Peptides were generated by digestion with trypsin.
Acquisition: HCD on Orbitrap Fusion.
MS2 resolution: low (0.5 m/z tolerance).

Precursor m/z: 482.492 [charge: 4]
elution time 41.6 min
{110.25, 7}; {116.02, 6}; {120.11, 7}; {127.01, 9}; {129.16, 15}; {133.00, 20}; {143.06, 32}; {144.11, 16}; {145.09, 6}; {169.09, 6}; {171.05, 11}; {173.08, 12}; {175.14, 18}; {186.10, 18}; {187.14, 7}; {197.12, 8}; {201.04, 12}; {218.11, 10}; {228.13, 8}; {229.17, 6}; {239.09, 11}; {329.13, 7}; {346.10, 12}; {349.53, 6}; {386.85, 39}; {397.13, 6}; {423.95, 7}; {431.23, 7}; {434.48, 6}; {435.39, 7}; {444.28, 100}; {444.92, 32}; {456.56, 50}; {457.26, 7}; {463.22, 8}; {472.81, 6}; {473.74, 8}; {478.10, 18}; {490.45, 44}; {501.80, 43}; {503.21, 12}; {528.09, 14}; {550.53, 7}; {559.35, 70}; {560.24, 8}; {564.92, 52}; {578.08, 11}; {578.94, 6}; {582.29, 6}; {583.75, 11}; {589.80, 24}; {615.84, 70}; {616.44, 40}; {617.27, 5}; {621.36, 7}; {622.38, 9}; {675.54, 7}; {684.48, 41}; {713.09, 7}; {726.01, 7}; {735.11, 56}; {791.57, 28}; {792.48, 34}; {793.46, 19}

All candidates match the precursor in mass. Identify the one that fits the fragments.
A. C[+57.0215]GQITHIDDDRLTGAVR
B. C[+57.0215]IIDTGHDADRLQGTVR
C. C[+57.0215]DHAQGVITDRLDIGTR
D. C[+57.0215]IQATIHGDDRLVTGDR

Choice A (C[+57.0215]GQITHIDDDRLTGAVR). Matched b and y ion counts: 23 for A, 9 for B, 6 for C and 6 for D.

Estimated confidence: 0.99
Assignments: a_1 at 133.00, y_3++ at 173.08, y_1 at 175.14, b_2 at 218.11, b_3 at 346.10, y_7++ at 386.85, y_8++ at 444.28, y_12+++ at 456.56, b_8++ at 463.22, precursor-H2O++++ at 478.10, y_13+++ at 490.45, y_9++ at 501.80, y_5 at 503.21, y_14+++ at 528.09, y_10++ at 559.35, b_10++ at 578.08, y_16+++ at 589.80, y_11++ at 615.84, y_6 at 616.44, y_6 isotope at 617.27, y_12++ at 684.48, b_12++ at 713.09, y_13++ at 735.11, y_14++ at 791.57